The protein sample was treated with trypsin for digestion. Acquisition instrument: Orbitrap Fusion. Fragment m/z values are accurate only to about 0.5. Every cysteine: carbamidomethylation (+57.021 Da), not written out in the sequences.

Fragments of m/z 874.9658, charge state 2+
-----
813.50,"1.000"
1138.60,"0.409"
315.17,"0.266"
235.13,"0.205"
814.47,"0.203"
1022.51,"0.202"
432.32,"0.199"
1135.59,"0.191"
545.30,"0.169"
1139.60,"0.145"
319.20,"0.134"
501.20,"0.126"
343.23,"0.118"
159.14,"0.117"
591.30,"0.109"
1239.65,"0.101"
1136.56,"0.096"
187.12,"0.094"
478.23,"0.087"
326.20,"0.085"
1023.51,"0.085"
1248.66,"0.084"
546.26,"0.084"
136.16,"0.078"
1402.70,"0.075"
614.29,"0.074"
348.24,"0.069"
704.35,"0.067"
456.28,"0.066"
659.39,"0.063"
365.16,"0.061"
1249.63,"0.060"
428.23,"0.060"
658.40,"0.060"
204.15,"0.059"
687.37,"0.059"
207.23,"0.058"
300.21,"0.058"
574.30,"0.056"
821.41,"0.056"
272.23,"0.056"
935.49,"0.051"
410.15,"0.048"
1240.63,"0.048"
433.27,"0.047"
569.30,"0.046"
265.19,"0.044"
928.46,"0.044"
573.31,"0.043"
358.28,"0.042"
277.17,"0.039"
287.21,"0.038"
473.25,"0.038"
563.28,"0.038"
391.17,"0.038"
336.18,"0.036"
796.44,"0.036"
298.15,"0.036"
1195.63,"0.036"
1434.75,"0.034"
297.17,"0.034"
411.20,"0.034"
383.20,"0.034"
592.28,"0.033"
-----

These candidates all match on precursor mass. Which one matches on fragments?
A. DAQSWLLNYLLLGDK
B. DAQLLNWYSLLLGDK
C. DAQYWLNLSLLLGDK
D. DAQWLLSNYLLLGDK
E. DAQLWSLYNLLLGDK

D, peptide DAQWLLSNYLLLGDK. b and y ions with a match: 12 for A, 8 for B, 8 for C, 17 for D and 12 for E.

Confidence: 0.99
Fragment matches: 136.16 (Imm-Y), 159.14 (Imm-W), 187.12 (b2), 287.21 (a3), 297.17 (b3-H2O), 298.15 (b3-NH3), 315.17 (b3), 319.20 (y3), 432.32 (y4), 433.27 (y4 13C), 473.25 (a4), 501.20 (b4), 545.30 (y5), 614.29 (b5), 658.40 (y6), 796.44 (b7-H2O), 821.41 (y7), 928.46 (b8), 935.49 (y8), 1022.51 (y9), 1023.51 (y9 13C), 1135.59 (y10), 1136.56 (y10 13C), 1248.66 (y11), 1249.63 (y11 13C), 1434.75 (y12)